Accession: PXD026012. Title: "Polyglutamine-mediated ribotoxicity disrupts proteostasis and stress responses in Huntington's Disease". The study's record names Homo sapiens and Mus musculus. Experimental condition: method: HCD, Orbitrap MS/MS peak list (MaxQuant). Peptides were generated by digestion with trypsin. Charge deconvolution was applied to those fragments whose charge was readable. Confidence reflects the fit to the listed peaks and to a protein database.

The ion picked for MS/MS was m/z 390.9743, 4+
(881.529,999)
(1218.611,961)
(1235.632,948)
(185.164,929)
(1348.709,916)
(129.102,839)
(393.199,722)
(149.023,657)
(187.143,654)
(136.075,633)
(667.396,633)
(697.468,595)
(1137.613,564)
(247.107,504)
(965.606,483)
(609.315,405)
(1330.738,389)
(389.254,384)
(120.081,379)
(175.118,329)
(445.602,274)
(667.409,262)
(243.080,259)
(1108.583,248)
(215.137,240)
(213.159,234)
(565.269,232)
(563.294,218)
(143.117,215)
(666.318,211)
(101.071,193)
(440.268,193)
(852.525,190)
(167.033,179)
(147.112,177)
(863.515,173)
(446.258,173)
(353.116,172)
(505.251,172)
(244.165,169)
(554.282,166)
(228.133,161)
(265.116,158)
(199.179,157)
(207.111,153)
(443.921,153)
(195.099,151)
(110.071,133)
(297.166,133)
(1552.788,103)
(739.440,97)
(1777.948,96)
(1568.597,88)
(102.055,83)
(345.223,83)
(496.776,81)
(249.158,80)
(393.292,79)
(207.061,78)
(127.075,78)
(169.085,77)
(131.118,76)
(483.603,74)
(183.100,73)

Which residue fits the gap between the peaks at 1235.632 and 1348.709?
They sit 113.077 apart, and that matches leucine or isoleucine (L/I) (residue mass 113.084).

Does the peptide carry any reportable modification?
Nope.

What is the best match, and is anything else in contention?
LVIQDKNKYNTPK
Match confidence: secure

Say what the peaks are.
1218.611 y10-NH3; 1235.632 y10; 185.164 a2; 1348.709 y11; 129.102 y1-H2O; 136.075 immonium Y; 609.315 y10-H2O^2; 213.159 b2; 101.071 immonium Q; 147.112 y1; 244.165 y2; 554.282 y9^2; 496.776 y8^2

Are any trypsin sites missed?
After K6 and K8; 2 in total.

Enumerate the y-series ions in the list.
y1, y2, y8, y9, y10 and y11.